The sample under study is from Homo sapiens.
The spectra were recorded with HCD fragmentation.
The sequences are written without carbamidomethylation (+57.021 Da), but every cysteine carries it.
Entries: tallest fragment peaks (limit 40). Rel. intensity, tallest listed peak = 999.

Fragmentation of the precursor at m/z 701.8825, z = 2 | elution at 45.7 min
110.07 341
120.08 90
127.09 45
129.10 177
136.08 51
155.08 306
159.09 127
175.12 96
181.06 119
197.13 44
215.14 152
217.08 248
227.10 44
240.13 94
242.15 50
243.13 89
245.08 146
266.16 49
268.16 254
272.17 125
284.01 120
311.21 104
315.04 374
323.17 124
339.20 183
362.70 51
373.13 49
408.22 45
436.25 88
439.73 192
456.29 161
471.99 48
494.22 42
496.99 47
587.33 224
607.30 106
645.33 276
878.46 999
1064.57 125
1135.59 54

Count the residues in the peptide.
It has 14 residues.

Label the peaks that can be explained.
175.12: y1 +R | 272.17: y2 +P | 456.29: y4 +AL | 587.33: y5 +M | 878.46: y8 +PGH | 439.73: y8^2+ | 1064.57: y10 +SV | 1135.59: y11 +A | 155.08: b2 +PG | 268.16: b3 +L | 339.20: b4 +A | 408.22: b5-H2O | 127.09: a2 | 311.21: a4 | 197.13: int VP | 242.15: int GLA | 494.22: int PGHMA | 607.30: int PGHMAL | 110.07: imm(H)

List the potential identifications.
PGLASVPGHMALPR
Confidence: 99%

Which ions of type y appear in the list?
y1, y2, y4, y5, y8, y10 and y11.

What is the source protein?
Fos-related antigen 2 (FOSL2, P15408), residues 86 to 99.

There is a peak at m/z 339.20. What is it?
Ion: b4. m/z: 339.20. Corresponds to the first 4 residues (PGLA), charge 1+.